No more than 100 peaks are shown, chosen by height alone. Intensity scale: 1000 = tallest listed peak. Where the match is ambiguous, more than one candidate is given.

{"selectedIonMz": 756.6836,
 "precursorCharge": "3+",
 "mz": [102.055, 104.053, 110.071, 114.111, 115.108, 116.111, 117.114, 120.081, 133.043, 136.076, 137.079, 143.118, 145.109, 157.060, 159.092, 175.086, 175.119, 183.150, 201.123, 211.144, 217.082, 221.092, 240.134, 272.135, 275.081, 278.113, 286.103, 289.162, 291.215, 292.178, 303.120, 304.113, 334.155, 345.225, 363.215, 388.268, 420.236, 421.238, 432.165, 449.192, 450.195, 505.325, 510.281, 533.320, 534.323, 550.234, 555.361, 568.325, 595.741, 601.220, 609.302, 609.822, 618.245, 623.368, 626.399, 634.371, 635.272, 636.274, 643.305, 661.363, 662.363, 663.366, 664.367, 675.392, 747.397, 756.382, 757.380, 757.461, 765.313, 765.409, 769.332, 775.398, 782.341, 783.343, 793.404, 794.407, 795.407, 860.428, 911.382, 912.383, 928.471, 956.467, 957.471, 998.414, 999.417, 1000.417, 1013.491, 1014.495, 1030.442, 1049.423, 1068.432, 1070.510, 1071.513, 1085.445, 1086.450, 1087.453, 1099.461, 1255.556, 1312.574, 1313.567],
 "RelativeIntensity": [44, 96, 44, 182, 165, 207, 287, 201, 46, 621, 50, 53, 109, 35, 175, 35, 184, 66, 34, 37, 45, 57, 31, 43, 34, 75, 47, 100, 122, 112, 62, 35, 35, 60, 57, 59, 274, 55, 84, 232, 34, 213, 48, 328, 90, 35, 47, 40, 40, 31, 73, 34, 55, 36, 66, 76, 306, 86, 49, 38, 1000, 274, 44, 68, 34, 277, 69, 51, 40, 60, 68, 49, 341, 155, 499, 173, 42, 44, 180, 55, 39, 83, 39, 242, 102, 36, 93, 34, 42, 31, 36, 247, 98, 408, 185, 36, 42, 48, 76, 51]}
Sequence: (+144.10)-FAGLEMYGGLSSEFWC(+57.02)NR
Probability: 0.99
Modifications: an iTRAQ 4-plex tag on the N-terminus and carbamidomethylation on C16
Elemental formula: C99[13C]3H146N25[15N]O29S2
Calculated mass: 2267.0261 Da
Precursor mass error: +1.2 ppm
Share of listed intensity explained: 84%
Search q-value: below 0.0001
Taxon: Mus musculus
Neutral mass: 2267.029 Da
Stretches of unproven order: none
Peak assignments:
102.055: Imm-E
104.053: Imm-M
114.111: reporter ion
115.108: reporter ion
116.111: reporter ion
117.114: reporter ion
120.081: Imm-F
133.043: Imm-C(cam)
136.076: Imm-Y
137.079: Imm-Y isotope
145.109: tag ion
159.092: Imm-W
175.119: y1
201.123: int(LS)
217.082: int(SE)
221.092: int(YG)
272.135: y2-NH3
275.081: int(C(+57.02)N)
278.113: int(YGG)
286.103: int(SSE-H2O)
289.162: y2
292.178: b1
304.113: int(SSE)
334.155: int(FW)
363.215: b2
420.236: b3
421.238: b3 isotope
432.165: y3-NH3
449.192: y3
450.195: y3 isotope
505.325: a4
533.320: b4
534.323: b4 isotope
550.234: int(SEFW)
618.245: y4-NH3
634.371: a5
635.272: y4
636.274: y4 isotope
662.363: b5
663.366: b5 isotope
664.367: b5 2nd isotope
765.313: y5-NH3
765.409: a6
775.398: b6-H2O
782.341: y5
783.343: y5 isotope
793.404: b6
794.407: b6 isotope
795.407: b6 2nd isotope
911.382: y6
912.383: y6 isotope
928.471: a7
956.467: b7
957.471: b7 isotope
998.414: y7
999.417: y7 isotope
1000.417: y7 2nd isotope
1013.491: b8
1014.495: b8 isotope
1070.510: b9
1071.513: b9 isotope
1085.445: y8
1086.450: y8 isotope
1087.453: y8 2nd isotope
1255.556: y10
1312.574: y11
1313.567: y11 isotope

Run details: The origin of the sample is Mus musculus. Recorded for this sample: material: sperm; itraq mix: Cmtm4 knockout and wild type. The enzyme used for digestion was trypsin. MS/MS acquired on Q Exactive.